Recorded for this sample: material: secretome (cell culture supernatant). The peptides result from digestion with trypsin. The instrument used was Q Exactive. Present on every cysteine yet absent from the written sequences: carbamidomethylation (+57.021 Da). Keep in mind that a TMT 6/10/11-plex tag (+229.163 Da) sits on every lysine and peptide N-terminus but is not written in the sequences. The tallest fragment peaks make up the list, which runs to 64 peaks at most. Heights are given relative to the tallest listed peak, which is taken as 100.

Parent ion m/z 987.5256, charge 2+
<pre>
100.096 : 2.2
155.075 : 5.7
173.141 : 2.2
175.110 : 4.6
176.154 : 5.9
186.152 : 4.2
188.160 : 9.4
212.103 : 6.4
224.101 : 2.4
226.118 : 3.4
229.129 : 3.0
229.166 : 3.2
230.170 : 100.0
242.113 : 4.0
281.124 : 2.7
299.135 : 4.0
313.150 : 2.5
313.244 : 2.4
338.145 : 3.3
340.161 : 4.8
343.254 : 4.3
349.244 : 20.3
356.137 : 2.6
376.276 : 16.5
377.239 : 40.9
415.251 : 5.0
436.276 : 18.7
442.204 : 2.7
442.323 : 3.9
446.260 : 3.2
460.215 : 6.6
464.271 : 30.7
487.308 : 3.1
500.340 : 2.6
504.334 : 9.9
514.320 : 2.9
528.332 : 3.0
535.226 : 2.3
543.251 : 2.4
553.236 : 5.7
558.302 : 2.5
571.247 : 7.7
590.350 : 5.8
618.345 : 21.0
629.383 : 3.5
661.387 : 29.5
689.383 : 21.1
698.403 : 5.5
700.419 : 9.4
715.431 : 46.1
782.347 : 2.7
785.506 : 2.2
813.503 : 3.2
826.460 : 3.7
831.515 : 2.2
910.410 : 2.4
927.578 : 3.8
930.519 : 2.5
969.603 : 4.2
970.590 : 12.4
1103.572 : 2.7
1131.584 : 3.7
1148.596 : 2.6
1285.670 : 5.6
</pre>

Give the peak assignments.
y1 = 376.276, y2 = 504.334, y4 = 715.431, y6 = 930.519, y11 = 1285.670, b1 = 377.239, b2 = 464.271, b4 = 618.345, b5 = 689.383, y2-NH3 = 487.308, y4-NH3 = 698.403, y5-NH3 = 826.460, b2-H2O = 446.260, a1 = 349.244, a2 = 436.276, a4 = 590.350, a5 = 661.387, int. PN = 212.103, int. SPG-H2O = 224.101, int. QP = 226.118, int. SPG = 242.113, int. PGGS = 299.135, int. SQP = 313.150, int. QPN = 340.161, whole tag = 230.170

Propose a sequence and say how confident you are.
FSPGAPGGSGSQPNQK
Conf.: 0.99

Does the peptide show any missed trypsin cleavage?
None present.

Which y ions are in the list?
y1, y2, y4, y6 and y11.

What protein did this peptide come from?
Zyxin (ZYX, Q15942), residues 280 to 295.